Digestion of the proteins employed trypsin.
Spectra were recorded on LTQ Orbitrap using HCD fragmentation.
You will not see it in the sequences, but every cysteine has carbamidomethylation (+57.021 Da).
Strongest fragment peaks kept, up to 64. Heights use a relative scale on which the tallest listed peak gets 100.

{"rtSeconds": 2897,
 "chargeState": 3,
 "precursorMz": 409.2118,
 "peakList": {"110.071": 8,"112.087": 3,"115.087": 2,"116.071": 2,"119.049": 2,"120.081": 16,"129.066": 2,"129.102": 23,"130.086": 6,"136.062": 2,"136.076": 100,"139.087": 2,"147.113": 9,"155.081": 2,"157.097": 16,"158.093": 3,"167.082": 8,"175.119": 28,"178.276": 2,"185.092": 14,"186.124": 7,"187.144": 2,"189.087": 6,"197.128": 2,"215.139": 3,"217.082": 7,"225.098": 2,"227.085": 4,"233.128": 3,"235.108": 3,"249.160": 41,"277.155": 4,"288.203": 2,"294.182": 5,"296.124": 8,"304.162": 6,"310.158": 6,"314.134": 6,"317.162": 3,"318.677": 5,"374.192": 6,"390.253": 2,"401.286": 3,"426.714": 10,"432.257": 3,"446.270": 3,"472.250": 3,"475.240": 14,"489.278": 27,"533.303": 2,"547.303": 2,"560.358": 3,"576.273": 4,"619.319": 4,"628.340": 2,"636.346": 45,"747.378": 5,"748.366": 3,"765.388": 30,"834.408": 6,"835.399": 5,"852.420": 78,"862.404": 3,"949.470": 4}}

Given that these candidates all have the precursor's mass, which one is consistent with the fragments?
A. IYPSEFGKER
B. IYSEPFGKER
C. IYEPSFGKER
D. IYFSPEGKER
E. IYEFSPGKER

Best fit: A

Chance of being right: 99%
Peak labels: imm(Y) = 136.076; y7 = 852.420; y5 = 636.346; a2 = 249.160; y6 = 765.388; y1 = 175.119; y4 = 489.278; imm(F) = 120.081; PS-CO internal = 157.097; PS internal = 185.092; y8^2 = 475.240; y7^2 = 426.714; PS-H2O internal = 167.082; PSE-H2O internal = 296.124; GK internal = 186.124; SE internal = 217.082; y7-H2O = 834.408; PSE internal = 314.134; SE-CO internal = 189.087; y2 = 304.162; y6-H2O^2 = 374.192; y5^2 = 318.677; y7-NH3 = 835.399; y6-H2O = 747.378; y5-NH3 = 619.319; b2 = 277.155; y8 = 949.470; y1-NH3 = 158.093; y3 = 432.257; y8^3 = 317.162; y4-NH3 = 472.250; imm(R-NH3) = 112.087; y6-NH3 = 748.366